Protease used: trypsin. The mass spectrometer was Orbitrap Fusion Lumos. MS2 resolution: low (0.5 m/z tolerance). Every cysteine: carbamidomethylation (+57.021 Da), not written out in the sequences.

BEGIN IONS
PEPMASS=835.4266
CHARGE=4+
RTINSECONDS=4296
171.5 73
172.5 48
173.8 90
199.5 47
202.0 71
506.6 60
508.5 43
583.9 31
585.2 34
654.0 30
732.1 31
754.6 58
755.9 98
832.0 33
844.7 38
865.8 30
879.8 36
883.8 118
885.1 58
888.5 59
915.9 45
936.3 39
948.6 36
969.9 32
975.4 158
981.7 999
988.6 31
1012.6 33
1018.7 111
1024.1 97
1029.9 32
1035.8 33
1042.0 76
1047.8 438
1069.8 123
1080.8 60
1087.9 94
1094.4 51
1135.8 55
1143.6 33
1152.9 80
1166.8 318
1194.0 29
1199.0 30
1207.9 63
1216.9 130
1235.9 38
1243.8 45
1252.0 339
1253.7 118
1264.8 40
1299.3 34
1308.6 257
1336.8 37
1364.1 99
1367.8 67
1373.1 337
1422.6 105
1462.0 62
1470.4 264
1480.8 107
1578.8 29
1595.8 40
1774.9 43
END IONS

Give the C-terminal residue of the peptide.
Arginine (R)

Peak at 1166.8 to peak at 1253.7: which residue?
Taking the difference yields 86.9, in agreement with serine (S), residue mass 87.0.

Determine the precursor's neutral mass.
Multiplying (m/z − 1.00728) by 4 gives a neutral mass of 3337.677 Da.

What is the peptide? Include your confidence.
VVAEPVELAQEFRKFDLNSPWETFPAYR, almost certain

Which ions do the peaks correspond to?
{"y4": 506.6, "y6": 754.6, "y7": 883.8, "y22^3": 915.9, "y15^2": 936.3, "b10-H2O": 1018.7, "y25^3": 1024.1, "y26^3": 1047.8, "y8": 1069.8, "y27^3": 1080.8, "y17^2": 1087.9, "b20^2": 1135.8, "y9": 1166.8, "y10-H2O": 1235.9, "y20^2": 1252.0, "y10": 1253.7, "y21-H2O^2": 1299.3, "y21^2": 1308.6, "y22-H2O^2": 1364.1, "y11": 1367.8, "y22^2": 1373.1, "y23^2": 1422.6, "y24-H2O^2": 1462.0, "y12": 1480.8, "y13": 1595.8}

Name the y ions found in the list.
y4, y6, y7, y8, y9, y10, y11, y12, y13, y15, y17, y20, y21, y22, y23, y25, y26 and y27.

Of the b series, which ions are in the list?
b20.

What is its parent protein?
NADH dehydrogenase [ubiquinone] iron-sulfur protein 3, mitochondrial (NDUFS3, A0A6J0UAU7), residues 211 to 238.

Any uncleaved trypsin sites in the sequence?
Missed after R13 and K14; count 2.